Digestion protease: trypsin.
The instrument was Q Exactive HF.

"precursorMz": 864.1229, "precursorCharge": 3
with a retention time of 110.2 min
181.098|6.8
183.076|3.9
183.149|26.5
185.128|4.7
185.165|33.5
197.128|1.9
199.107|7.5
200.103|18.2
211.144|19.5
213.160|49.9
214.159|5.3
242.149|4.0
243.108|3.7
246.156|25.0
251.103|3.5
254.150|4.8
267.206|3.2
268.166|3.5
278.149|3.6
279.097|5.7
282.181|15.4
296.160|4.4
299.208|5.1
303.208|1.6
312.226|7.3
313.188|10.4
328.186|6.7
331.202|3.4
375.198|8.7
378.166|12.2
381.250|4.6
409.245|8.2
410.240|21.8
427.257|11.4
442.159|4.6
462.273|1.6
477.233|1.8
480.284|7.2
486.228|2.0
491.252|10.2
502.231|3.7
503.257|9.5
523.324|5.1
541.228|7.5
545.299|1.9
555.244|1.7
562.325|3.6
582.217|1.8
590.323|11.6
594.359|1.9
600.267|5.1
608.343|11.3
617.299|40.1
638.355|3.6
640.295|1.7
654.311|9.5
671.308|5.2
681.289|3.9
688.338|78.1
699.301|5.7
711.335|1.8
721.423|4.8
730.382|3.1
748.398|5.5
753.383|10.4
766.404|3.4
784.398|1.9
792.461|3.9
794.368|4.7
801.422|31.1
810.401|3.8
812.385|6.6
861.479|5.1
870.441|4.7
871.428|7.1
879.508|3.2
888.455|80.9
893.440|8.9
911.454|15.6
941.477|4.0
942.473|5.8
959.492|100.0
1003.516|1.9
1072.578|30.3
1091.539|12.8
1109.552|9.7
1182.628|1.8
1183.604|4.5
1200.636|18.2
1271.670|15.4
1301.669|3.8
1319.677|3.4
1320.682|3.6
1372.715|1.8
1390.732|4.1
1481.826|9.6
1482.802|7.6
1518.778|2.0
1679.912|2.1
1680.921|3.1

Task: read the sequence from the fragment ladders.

The 3+ precursor at m/z 864.1229 corresponds to a neutral mass of 2589.347 Da.

y-ion series, C-terminus onward, starting at 19.018 (water plus a proton):
y2 246.156: +227.138 = a gap that fits A + R, or L/I + N, or Q + V (order open)
y3 375.198: +129.042 = E
y4 503.257: +128.059 = Q
y5 617.299: +114.042 = N
y6 688.338: +71.039 = A
y7 801.422: +113.084 = L/I
y8 888.455: +87.033 = S
y9 959.492: +71.037 = A
y10 1072.578: +113.086 = L/I
y11 1200.636: +128.058 = Q
y12 1271.670: +71.034 = A
y14 1481.826: +210.156 = a gap that fits L/I + P (order open)
y16 1679.912: +198.086 = a gap that fits P + T (order open)
Subtract the last y ion from the whole peptide (MH+): 910.44 = a gap of unknown composition

The b ions, taken from the N-terminus, build up from a proton (1.007):
b2 213.160: +212.153 = a gap that fits L/I + V (order open)
b3 312.226: +99.066 = V
b4 427.257: +115.031 = D
b5 590.323: +163.066 = Y
b6 753.383: +163.060 = Y
b7 810.401: +57.018 = G
b8 911.454: +101.053 = T
b10 1109.552: +198.098 = a gap that fits P + T (order open)
b12 1319.677: +210.125 = a gap that fits L/I + P (order open)
b13 1390.732: +71.055 = A
b14 1518.778: +128.046 = Q

Partial sequence: [gap 212.153]VDYYGT[gap 198.098][gap 210.125]AQLASLANQE[gap 227.138]. Any L could be I.

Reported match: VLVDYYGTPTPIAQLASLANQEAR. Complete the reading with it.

Gap 212.153 -> VL (212.152)
Gap 198.098 -> PT (198.100)
Gap 210.125 -> PI (210.137)
Gap 227.138 -> AR (227.138)
Total: 2589.344 Da calculated, 2589.347 Da from the precursor.

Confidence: 99%
Marked peaks:
internal TP-H2O 181.098
internal PI-CO 183.149
internal IA 185.128
a2 185.165
internal TP 199.107
internal AQ 200.103
internal PI 211.144
b2 213.160
internal QL 242.149
internal NQ 243.108
y2 246.156
internal DY-CO 251.103
internal PTP-H2O 278.149
internal DY 279.097
internal PIA 282.181
internal PTP 296.160
b3 312.226
internal IAQ 313.188
internal LVD 328.186
y3 375.198
internal VDY 378.166
b4-H2O 409.245
internal PIAQ 410.240
b4 427.257
internal DYY 442.159
internal PTPIA 480.284
y4-NH3 486.228
internal LVDY 491.252
y4 503.257
internal PIAQL 523.324
internal VDYY 541.228
a5 562.325
b5 590.323
internal PIAQLA 594.359
y5-NH3 600.267
internal PTPIAQ 608.343
y5 617.299
y6-NH3 671.308
y6 688.338
b6 753.383
y7-NH3 784.398
y7 801.422
b7 810.401
y8-H2O 870.441
y8-NH3 871.428
y8 888.455
b8-H2O 893.440
b8 911.454
y9-H2O 941.477
y9-NH3 942.473
y9 959.492
y10 1072.578
b10-H2O 1091.539
b10 1109.552
y11-H2O 1182.628
y11-NH3 1183.604
y11 1200.636
y12 1271.670
b12-H2O 1301.669
b12 1319.677
b12 13C 1320.682
b13-H2O 1372.715
b13 1390.732
y14 1481.826
b14 1518.778
y16 1679.912
y16 13C 1680.921